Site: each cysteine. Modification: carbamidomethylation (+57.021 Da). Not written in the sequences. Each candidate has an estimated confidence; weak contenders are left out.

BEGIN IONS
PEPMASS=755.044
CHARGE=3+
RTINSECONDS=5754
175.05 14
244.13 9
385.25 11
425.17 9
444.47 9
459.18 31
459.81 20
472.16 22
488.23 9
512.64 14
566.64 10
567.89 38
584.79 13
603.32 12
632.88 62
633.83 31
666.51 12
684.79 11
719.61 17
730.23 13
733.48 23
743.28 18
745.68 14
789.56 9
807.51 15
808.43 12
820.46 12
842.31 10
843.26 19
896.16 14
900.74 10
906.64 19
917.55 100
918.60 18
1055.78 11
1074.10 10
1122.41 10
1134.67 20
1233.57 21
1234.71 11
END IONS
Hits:
- VDDPFRFADAVLPTWTQER, probability 90%
From protein: L,D-TPase catalytic domain-containing protein (TK0001_3041, A0A2N9AQP9) | Taxon: Methylorubrum extorquens | Precursor neutral mass: 2262.110 Da
Annotated peaks:
y1 175.05
y7^2+ 459.18
b10^2+ 567.89
y5 719.61
b6 730.23
y6 820.46
y7 917.55
y7 iso1 918.60
b10 1134.67
b11 1233.57
b11 iso1 1234.71

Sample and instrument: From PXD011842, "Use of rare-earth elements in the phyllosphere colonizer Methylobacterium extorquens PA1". Sampled organism(s): Methylorubrum extorquens PA1. Conditions of this sample: strain: PA1; material: bacterial cells. Digested with trypsin. The spectra come from Orbitrap Fusion, and fragmentation was by HCD. MS2 resolution: low (0.5 m/z tolerance).